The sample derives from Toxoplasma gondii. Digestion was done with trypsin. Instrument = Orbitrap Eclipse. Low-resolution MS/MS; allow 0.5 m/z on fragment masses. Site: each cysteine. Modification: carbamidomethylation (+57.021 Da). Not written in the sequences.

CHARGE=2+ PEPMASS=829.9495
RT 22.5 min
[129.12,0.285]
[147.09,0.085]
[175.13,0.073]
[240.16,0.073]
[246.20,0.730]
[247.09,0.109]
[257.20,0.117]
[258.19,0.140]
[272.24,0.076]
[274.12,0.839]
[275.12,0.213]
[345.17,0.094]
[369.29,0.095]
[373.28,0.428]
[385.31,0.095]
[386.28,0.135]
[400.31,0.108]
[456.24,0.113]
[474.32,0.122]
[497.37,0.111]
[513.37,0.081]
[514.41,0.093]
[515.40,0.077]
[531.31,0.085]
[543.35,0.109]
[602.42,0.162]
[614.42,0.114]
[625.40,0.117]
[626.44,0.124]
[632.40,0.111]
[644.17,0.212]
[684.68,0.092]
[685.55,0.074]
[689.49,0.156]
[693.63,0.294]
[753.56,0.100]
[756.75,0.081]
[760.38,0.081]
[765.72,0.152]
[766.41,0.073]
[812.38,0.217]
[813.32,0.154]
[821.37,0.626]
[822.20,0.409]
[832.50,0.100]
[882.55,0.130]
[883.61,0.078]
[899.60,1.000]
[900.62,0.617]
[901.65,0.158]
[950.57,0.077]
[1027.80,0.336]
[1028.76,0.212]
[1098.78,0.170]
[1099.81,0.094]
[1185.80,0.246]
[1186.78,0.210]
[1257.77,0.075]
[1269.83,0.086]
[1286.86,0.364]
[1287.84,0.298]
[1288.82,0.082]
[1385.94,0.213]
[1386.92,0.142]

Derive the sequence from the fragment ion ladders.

From precursor m/z 829.9495 and charge 2+, the neutral mass comes to 1657.884 Da.

y series, C-terminal residue first, counted from water plus a proton (19.018):
y1 147.09: +128.07 = K/Q
y(n) 531.31: +384.22 = unidentified residues
y(n) 602.42: +71.11 = A
y(n) 689.49: +87.07 = S
y(n) 899.60: +210.11 = a gap consistent with L/I + P
y(n) 1027.80: +128.20 = K/Q
y(n) 1098.78: +70.98 = A
y(n) 1185.80: +87.02 = S
y(n) 1286.86: +101.06 = T
y(n) 1385.94: +99.08 = V
End of the y ladder to MH+: 272.95 = a gap consistent with C(+57.02) + L/I, or S + W

b series, read from the N-terminus, starting from a proton (1.007):
b2 274.12: +273.11 = a gap consistent with C(+57.02) + L/I, or S + W
b3 373.28: +99.16 = V
b4 474.32: +101.04 = T
b6 632.40: +158.08 = a gap consistent with A + S, or G + T
b7 760.38: +127.98 = K/Q

Together the steps give [gap 273.11]VTSA(K/Q)[gap 210.11]SA[gap 384.22](K/Q), with each open stretch written as its mass.

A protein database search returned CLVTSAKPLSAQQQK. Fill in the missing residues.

- C[Carbamidomethyl]L: calculated 273.115, observed 273.11
- PL: calculated 210.137, observed 210.11
- QQQ: calculated 384.176, observed 384.22
Its calculated mass is 1657.882 Da, and the precursor gives 1657.884.

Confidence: 99%
Fragment matches: y1 147.09 | y4 531.31 | y5 602.42 | y6 689.49 | y8 899.60 | y9 1027.80 | y10 1098.78 | y11 1185.80 | y12 1286.86 | y12^2 644.17 | y13 1385.94 | y13^2 693.63 | b2 274.12 | b3 373.28 | b4 474.32 | b6 632.40 | b7 760.38 | y2-17 258.19 | y3-18 385.31 | y3-17 386.28 | y4-18 513.37 | y8-17 882.55 | y12-17 1269.83 | b5-18 543.35 | b6-18 614.42 | a2 246.20 | a3 345.17 | y2-18 or b2-17 257.20 | y4-17 or y9^2 514.41 | parent-18^2 821.37 | y8-17 isotope 883.61 | y8 isotope 900.62 | y9 isotope 1028.76 | y10 isotope 1099.81 | y11 isotope 1186.78 | y12 isotope 1287.84 | y13 isotope 1386.92